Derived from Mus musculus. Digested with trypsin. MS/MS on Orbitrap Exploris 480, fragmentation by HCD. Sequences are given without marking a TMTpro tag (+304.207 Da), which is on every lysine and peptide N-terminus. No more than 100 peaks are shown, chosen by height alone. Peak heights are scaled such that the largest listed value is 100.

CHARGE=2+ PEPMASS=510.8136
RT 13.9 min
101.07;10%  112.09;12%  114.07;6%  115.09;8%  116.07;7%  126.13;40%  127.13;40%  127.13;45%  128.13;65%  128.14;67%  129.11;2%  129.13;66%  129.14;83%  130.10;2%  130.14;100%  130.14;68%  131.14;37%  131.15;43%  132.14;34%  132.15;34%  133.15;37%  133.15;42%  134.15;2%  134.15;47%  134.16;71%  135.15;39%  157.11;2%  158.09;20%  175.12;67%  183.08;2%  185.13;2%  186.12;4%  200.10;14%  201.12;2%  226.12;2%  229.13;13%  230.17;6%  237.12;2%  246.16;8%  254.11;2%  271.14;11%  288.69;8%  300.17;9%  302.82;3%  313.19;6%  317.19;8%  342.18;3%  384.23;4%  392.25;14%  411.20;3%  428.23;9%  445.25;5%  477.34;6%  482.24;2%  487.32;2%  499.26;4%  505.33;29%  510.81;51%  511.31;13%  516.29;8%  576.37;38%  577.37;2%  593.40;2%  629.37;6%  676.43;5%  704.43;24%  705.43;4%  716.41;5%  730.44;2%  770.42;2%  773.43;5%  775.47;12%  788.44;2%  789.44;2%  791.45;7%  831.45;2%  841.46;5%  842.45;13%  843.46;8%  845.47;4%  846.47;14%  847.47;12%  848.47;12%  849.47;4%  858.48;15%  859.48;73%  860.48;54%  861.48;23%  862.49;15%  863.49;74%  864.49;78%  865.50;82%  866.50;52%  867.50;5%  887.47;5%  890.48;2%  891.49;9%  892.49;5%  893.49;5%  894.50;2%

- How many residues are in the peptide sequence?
  Peptide length = 7 residues.

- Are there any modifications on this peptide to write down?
  Negative.

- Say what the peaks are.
  175.12 y1 +R; 246.16 y2 +A; 317.19 y3 +A; 445.25 y4 +Q; 516.29 y5 +A; 629.37 y6 +L; 392.25 b1 +S; 505.33 b2 +L; 576.37 b3 +A; 704.43 b4 +Q; 775.47 b5 +A; 157.11 y1-18; 158.09 y1-17; 229.13 y2-17; 300.17 y3-17; 428.23 y4-17; 499.26 y5-17; 487.32 b2-18; 477.34 a2; 676.43 a4; 510.81 precursor^2+; 271.14 AQA internal; 313.19 LAQ internal; 342.18 AQAA internal; 384.23 LAQA internal; 101.07 immonium Q; 112.09 immonium R-17; 129.11 immonium R; 126.13 tag reporter; 127.13 tag reporter; 127.13 tag reporter; 128.13 tag reporter; 128.14 tag reporter; 129.13 tag reporter; 129.14 tag reporter; 130.14 tag reporter; 130.14 tag reporter; 131.14 tag reporter; 131.15 tag reporter; 132.14 tag reporter; 132.15 tag reporter; 133.15 tag reporter; 133.15 tag reporter; 134.15 tag reporter; 134.15 tag reporter; 134.16 tag reporter; 135.15 tag reporter; 511.31 precursor^2+ isotope; 577.37 b3 isotope; 705.43 b4 isotope

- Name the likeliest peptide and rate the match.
  1. SLAQAAR (confidence 99%)